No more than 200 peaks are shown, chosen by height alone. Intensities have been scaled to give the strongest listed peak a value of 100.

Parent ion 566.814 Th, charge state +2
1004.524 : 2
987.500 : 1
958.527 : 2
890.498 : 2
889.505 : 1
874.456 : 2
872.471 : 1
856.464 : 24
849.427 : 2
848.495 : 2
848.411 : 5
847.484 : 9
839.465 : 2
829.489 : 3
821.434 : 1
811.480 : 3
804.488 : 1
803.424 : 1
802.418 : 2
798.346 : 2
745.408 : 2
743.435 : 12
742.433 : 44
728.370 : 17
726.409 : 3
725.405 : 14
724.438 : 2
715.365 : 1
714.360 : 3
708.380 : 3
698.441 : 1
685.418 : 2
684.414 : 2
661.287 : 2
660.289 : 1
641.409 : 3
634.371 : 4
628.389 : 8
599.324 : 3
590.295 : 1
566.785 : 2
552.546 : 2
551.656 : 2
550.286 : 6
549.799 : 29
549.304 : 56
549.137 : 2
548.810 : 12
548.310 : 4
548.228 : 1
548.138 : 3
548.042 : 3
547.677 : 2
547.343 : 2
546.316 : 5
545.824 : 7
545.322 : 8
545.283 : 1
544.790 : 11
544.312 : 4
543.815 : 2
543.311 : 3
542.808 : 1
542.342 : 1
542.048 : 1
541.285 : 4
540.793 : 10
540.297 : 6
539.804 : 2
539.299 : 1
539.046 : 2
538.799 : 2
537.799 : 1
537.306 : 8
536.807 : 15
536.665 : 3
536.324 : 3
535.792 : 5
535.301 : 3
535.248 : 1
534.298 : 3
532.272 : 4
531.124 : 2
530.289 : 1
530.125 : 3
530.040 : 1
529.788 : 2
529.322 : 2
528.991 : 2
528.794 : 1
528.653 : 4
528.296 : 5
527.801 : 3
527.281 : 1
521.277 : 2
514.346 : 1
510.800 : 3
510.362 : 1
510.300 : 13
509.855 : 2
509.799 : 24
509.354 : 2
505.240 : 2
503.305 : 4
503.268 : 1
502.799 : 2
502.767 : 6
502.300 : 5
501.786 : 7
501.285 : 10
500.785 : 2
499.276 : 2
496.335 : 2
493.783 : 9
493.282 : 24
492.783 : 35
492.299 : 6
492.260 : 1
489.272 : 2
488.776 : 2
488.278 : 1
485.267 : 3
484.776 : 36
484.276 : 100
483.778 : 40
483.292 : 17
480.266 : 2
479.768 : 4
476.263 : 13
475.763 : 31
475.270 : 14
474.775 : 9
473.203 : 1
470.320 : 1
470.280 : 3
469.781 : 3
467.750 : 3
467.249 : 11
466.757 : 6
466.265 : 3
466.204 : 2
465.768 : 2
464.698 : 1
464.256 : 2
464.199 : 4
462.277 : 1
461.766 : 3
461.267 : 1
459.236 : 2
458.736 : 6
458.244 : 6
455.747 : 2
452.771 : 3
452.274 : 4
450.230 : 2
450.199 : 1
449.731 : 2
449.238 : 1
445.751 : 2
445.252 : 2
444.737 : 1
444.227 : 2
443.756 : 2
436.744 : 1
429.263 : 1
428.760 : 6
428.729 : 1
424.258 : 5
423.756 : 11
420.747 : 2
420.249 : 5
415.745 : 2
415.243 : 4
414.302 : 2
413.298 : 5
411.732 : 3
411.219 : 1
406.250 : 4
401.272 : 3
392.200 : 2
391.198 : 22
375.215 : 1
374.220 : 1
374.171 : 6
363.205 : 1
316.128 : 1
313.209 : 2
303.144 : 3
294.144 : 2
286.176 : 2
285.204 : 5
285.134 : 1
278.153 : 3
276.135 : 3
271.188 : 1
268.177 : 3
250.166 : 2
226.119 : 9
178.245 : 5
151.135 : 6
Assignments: 294.144 [y2 +QF] | 391.198 [y3 +P] | 505.240 [y4 +N] | 1004.524 [y8] | 502.767 [y8++] | 285.204 [b2 +KR] | 413.298 [b3 +K] | 514.346 [b4 +T] | 628.389 [b5 +N] | 742.433 [b6 +N] | 420.249 [b7++ +P] | 484.276 [b8++ +Q] | 276.135 [y2-H2O] | 374.171 [y3-NH3] | 987.500 [y8-NH3] | 268.177 [b2-NH3] | 496.335 [b4-H2O] | 725.405 [b6-NH3] | 363.205 [b6-NH3++] | 411.732 [b7-NH3++] | 475.270 [b8-H2O++] | 475.763 [b8-NH3++] | 392.200 [y3 isotope] | 414.302 [b3 isotope] | 420.747 [b7++ isotope] | 476.263 [b8-NH3++ isotope] | 484.776 [b8++ isotope] | 503.268 [y8++ isotope] | 726.409 [b6-NH3 isotope] | 743.435 [b6 isotope]
Sequence: KRKTNNPQF [99%]
PTMs: none | Chemical formula: C49H81N17O14 | Calculated monoisotopic mass: 1131.6149 Da | Cleavages seen: 8 of 8 | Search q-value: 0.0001 | Source protein: Ras GTPase-activating protein 3 (RASA3, Q14644) | Residues: 186-194 | Taxon: Homo sapiens | Precursor neutral mass: 1131.613 Da
Likely interfering peptide: SRQNIEKKM (2+), giving 278.153 [y2] | 406.250 [y3] | 599.324 [b5] | 728.370 [b6] | 856.464 [b7]

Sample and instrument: Sampled organism(s): Homo sapiens. Recorded for this sample: material: CD34-enriched hematopoietic progenitor cells from mobilized blood; clinical group: benign (no hematological malignancy); extract: HLA class I peptides (W6/32 immunoaffinity); method: nano-LC-MS/MS, Orbitrap Fusion Lumos, CID, positive. Digestion: none; peptides measured without protease treatment. The technique used to fragment the peptides was CID.